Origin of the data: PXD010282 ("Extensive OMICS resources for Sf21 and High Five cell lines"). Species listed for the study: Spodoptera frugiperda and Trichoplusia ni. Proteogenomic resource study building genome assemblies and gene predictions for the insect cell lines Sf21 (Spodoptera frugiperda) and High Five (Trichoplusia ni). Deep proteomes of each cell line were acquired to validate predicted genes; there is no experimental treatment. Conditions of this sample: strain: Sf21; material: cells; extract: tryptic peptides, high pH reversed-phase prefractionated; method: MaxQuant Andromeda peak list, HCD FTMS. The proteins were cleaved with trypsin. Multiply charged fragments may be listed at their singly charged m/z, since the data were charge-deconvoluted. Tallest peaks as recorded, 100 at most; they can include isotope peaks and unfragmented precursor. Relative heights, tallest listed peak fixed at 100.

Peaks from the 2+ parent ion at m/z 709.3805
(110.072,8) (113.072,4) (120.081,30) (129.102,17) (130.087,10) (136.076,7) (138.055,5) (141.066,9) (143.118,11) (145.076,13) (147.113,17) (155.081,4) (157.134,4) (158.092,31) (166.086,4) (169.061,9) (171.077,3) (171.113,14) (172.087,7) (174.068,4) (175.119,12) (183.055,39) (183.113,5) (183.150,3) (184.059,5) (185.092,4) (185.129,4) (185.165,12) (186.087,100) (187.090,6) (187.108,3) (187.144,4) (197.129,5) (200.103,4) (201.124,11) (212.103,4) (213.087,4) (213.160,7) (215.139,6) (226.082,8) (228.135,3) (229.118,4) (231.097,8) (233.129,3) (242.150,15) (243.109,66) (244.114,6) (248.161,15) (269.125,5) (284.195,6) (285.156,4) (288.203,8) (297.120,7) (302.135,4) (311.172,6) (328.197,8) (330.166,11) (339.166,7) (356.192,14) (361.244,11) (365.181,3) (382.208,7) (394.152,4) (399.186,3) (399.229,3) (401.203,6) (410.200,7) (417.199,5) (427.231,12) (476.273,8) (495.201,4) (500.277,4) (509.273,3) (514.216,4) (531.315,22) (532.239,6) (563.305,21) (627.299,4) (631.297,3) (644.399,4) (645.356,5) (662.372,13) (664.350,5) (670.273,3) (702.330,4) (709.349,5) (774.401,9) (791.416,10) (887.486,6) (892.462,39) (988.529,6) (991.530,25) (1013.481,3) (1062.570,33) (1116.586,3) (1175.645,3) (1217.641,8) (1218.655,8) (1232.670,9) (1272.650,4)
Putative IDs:
- NAGLAVTEVSDITK [99%]
PTMs: none
Calculated monoisotopic mass: 1416.7460 Da
Mass error: +0.3 ppm
Share of listed intensity explained: 63%
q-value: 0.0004
Observed mass: 1416.746 Da
Order taken from the database: N1-A2
Fragment matches: 129.102 is y1-H2O, 130.087 is y1-NH3, 143.118 is int GL-CO, 147.113 is y1, 157.134 is int LA-CO, 158.092 is a2, 169.061 is b2-NH3, 171.113 is int GL, 183.113 is int VT-H2O, 185.129 is int LA, 186.087 is b2, 187.090 is b2 iso1, 187.108 is int VS, 187.144 is int IT-CO, 197.129 is int IT-H2O, 201.124 is int VT, 213.087 is int TE-H2O, 215.139 is int IT, 226.082 is b3-NH3, 229.118 is int EV, 231.097 is int TE, 242.150 is int AGL, 243.109 is b3, 244.114 is b3 iso1, 248.161 is y2, 284.195 is int LAV, 302.135 is int VSD, 328.197 is a4, 330.166 is int VTE, 339.166 is b4-NH3, 356.192 is b4, 361.244 is y3, 401.203 is int AVTE, 410.200 is b5-NH3, 417.199 is int TEVS, 427.231 is b5, 476.273 is y4, 509.273 is b6-NH3, 563.305 is y5, 662.372 is y6, 791.416 is y7, 892.462 is y8, 991.530 is y9, 1062.570 is y10, 1175.645 is y11, 1232.670 is y12